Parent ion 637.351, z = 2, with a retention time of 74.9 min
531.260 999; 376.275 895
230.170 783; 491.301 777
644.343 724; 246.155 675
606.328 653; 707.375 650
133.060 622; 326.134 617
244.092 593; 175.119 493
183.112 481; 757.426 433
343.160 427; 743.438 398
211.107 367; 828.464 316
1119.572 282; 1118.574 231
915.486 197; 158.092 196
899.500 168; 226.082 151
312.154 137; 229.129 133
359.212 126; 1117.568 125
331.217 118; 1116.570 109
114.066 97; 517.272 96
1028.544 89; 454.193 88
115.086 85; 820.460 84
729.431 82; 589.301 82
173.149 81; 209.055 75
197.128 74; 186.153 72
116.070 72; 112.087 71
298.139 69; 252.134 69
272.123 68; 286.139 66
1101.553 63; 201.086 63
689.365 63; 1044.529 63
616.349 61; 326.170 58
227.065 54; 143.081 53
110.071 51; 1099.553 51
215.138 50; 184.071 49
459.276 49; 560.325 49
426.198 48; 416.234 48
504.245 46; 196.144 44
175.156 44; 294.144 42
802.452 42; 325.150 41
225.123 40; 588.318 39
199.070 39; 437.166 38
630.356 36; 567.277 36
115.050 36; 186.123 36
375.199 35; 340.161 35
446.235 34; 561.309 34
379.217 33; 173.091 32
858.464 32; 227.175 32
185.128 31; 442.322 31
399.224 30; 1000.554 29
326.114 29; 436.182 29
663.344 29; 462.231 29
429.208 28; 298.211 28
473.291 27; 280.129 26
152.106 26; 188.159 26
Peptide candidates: {"(tmt)-EGDLIAAQ(deam)AR": "99%"}
PTMs: a TMT 6/10/11-plex tag on the N-terminus and deamidation on Q8
Calculated mass: 1272.6877 Da
Matched intensity: 43%
Cleavages seen: 9 of 9
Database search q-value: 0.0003
Labelled peaks:
m/z 175.12: y1 +R
m/z 246.16: y2 +A
m/z 375.20: y3 +Q(deam)
m/z 446.24: y4 +A
m/z 517.27: y5 +A
m/z 630.36: y6 +I
m/z 743.44: y7 +L
m/z 858.46: y8 +D
m/z 915.49: y9 +G
m/z 359.21: b1 +(tmt)-E
m/z 416.23: b2 +G
m/z 531.26: b3 +D
m/z 644.34: b4 +L
m/z 757.43: b5 +I
m/z 828.46: b6 +A
m/z 899.50: b7 +A
m/z 1028.54: b8 +Q(deam)
m/z 158.09: y1-NH3
m/z 229.13: y2-NH3
m/z 429.21: y4-NH3
m/z 331.22: a1
m/z 616.35: a4
m/z 729.43: a5
m/z 1000.55: a8
m/z 272.12: internal-AAQ(deam)
m/z 286.14: internal-GDL
m/z 298.21: internal-LIA
m/z 343.16: internal-AAQ(deam)A
m/z 399.22: internal-GDLI
m/z 112.09: immonium R-NH3
m/z 230.17: tag ion

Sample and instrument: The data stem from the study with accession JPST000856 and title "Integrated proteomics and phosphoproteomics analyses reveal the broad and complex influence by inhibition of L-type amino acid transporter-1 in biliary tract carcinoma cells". The sample was prepared from Homo sapiens. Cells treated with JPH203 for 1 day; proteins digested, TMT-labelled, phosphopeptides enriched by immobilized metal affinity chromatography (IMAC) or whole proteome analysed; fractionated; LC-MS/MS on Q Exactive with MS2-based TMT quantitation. Conditions of this sample: strain: HuCCT1; material: biliary tract cancer cells; extract: whole proteome. Enzyme used for proteolysis: trypsin. The measurements were made on Q Exactive.